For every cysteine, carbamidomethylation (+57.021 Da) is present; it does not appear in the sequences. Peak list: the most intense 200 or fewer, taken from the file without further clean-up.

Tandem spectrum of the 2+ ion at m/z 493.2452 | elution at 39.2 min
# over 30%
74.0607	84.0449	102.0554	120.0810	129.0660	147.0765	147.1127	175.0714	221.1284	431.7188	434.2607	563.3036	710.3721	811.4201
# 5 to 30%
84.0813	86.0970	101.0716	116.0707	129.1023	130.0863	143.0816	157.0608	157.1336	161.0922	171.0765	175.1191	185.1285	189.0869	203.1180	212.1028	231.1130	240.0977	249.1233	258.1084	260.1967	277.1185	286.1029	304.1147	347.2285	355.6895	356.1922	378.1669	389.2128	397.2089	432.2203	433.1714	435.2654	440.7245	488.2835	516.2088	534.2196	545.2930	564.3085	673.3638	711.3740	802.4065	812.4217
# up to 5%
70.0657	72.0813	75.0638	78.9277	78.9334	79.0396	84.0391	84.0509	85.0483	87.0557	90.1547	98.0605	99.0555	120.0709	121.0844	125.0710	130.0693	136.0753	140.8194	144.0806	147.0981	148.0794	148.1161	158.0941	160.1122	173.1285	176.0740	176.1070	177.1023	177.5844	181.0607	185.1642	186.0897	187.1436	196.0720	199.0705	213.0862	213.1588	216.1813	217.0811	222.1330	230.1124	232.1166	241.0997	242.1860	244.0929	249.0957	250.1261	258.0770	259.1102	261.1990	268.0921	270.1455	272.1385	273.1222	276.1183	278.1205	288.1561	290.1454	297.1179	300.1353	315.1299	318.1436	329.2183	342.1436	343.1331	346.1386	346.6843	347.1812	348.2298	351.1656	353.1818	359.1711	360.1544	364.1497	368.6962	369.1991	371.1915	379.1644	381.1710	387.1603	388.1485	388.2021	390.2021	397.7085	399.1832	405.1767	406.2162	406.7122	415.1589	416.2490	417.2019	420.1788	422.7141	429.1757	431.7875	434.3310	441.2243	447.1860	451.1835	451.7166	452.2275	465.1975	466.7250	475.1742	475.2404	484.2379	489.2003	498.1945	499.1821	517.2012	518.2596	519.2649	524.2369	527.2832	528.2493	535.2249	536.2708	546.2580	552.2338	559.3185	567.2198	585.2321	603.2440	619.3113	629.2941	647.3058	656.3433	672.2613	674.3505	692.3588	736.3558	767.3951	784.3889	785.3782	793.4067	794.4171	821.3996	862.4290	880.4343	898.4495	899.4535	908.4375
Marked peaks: 147.1127 y1 +K; 260.1967 y2 +I; 347.2285 y3 +S; 434.2607 y4 +S; 563.3036 y5 +E; 710.3721 y6 +F; 355.6895 y6++; 811.4201 y7 +T; 406.2162 y7++; 898.4495 y8 +S; 175.0714 b2 +SS; 276.1183 b3 +T; 552.2338 b5 +FE; 129.1023 y1-H2O; 130.0863 y1-NH3; 242.1860 y2-H2O; 329.2183 y3-H2O; 416.2490 y4-H2O; 545.2930 y5-H2O; 692.3588 y6-H2O; 346.6843 y6-H2O++; 793.4067 y7-H2O; 397.2089 y7-H2O++; 880.4343 y8-H2O; 440.7245 y8-H2O++; 157.0608 b2-H2O; 258.1084 b3-H2O; 405.1767 b4-H2O; 534.2196 b5-H2O; 147.0765 a2; 524.2369 a5; 484.2379 parent-H2O++; 161.0922 int ST-CO; 171.0765 int ST-H2O; 189.0869 int ST; 199.0705 int ES-H2O; 217.0811 int ES; 221.1284 int TF-CO; 231.1130 int TF-H2O; 249.1233 int TF; 259.1102 int FE-H2O; 270.1455 int SSI-H2O; 277.1185 int FE; 286.1029 int ESS-H2O; 288.1561 int SSI; 304.1147 int ESS; 346.1386 int FES-H2O; 360.1544 int TFE-H2O; 364.1497 int FES; 378.1669 int TFE; 451.1835 int FESS; 465.1975 int STFE; 74.0607 imm. T; 84.0449 imm. E-H2O; 84.0813 imm. K-NH3; 86.0970 imm. L/I; 102.0554 imm. E; 120.0810 imm. F; 75.0638 imm. T iso1; 85.0483 imm. E-H2O iso1; 121.0844 imm. F iso1; 148.0794 a2 iso1; 148.1161 y1 iso1; 176.0740 b2 iso1; 222.1330 int TF-CO iso1; 232.1166 int TF-H2O iso1; 250.1261 int TF iso1; 261.1990 y2 iso1; 278.1205 int FE iso1; 348.2298 y3 iso1; 356.1922 y6++ iso1; 397.7085 y7-H2O++ iso1; 435.2654 y4 iso1; 441.2243 y8-H2O++ iso1; 535.2249 b5-H2O iso1; 564.3085 y5 iso1; 711.3740 y6 iso1; 794.4171 y7-H2O iso1; 812.4217 y7 iso1; 899.4535 y8 iso1
Best match: SSTFESSIK
ID confidence: 0.99
Not ruled out: n/a
Elemental formula: C42H68N10O17
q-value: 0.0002
Protein match: Uncharacterized protein (PBR_0995, D8DXE7)
Protein positions: 2-10
Residues the ladder does not order: none
Probably co-isolated: AIENAVVDR, charge 2, m/z 493.77; its peaks: 175.1191 y1; 185.1285 b2; 290.1454 y2; 389.2128 y3; 488.2835 y4; 559.3185 y5; 673.3638 y6; 802.4065 y7

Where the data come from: Sample origin: Segatella baroniae B14. Experimental condition: strain: B14; material: cells; medium: M2-B. Proteins were cut into peptides with trypsin. Fragmentation: HCD; instrument: Q Exactive HF.